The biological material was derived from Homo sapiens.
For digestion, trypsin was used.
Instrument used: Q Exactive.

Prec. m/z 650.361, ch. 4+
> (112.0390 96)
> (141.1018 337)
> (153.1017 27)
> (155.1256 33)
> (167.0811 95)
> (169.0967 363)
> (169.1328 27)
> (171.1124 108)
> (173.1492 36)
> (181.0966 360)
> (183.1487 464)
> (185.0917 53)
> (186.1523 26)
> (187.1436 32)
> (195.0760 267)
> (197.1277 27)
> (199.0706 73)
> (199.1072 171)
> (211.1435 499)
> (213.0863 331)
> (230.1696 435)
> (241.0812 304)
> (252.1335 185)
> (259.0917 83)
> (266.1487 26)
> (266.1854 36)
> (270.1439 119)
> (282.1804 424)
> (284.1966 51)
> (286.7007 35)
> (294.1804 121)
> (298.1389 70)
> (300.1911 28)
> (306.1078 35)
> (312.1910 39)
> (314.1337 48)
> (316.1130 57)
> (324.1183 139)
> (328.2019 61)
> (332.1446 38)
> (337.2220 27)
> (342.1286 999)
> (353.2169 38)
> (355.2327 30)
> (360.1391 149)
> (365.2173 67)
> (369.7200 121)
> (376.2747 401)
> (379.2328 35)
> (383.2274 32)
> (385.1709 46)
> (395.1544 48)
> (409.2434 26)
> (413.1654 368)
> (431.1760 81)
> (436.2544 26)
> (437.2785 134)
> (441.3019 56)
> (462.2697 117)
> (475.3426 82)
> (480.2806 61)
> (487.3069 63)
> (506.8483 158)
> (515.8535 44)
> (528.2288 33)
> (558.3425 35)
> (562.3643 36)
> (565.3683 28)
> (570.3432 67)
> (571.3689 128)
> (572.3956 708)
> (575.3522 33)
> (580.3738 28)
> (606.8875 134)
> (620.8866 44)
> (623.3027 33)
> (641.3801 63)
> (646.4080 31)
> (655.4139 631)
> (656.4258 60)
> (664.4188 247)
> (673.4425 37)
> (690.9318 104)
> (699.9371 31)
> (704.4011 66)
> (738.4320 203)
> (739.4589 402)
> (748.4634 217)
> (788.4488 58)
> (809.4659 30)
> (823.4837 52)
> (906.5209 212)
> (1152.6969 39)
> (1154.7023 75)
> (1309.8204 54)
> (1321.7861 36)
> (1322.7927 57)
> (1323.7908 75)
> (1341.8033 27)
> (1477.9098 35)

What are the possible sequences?
[+42.0106]-SETAPLAPTIPAPAEK[+229.1629]T[+79.9663]PVK[+229.1629]
Confidence: 0.99
Lower-ranked matches: n/a

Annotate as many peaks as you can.
m/z 230.17: cleaved tag
m/z 241.08: b2-H2O
m/z 252.13: int TAP-H2O
m/z 259.09: b2
m/z 266.15: int PAP
m/z 270.14: int TAP
m/z 282.18: int APL
m/z 286.70: y3 2+
m/z 294.18: int PTI-H2O
m/z 298.14: int PAE
m/z 312.19: int PTI
m/z 332.14: a3
m/z 342.13: b3-H2O
m/z 353.22: int APLA
m/z 360.14: b3
m/z 376.27: y1
m/z 379.23: int PLAP
m/z 383.23: int TAPL
m/z 409.24: int PTIP
m/z 413.17: b4-H2O
m/z 431.18: b4
m/z 475.34: y2
m/z 480.28: int PLAPT
m/z 506.85: y5-H3PO4 2+
m/z 528.23: b5
m/z 558.34: int AEK[+229.1629]
m/z 571.37: y6-H3PO4 2+
m/z 572.40: y3
m/z 606.89: y7-H3PO4 2+
m/z 623.30: b6-H2O
m/z 655.41: y8-H3PO4 2+
m/z 690.93: y9-H3PO4 2+
m/z 704.40: y8 2+
m/z 739.46: y10-H3PO4 2+
m/z 788.45: y10 2+
m/z 823.48: int PAPAEK[+229.1629]
m/z 1309.82: y8-H3PO4
m/z 1477.91: y10-H3PO4

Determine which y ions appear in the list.
y1, y2, y3, y8 and y10.

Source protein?
Histone H1.3 (H1-3, P16402), residues 2 to 21.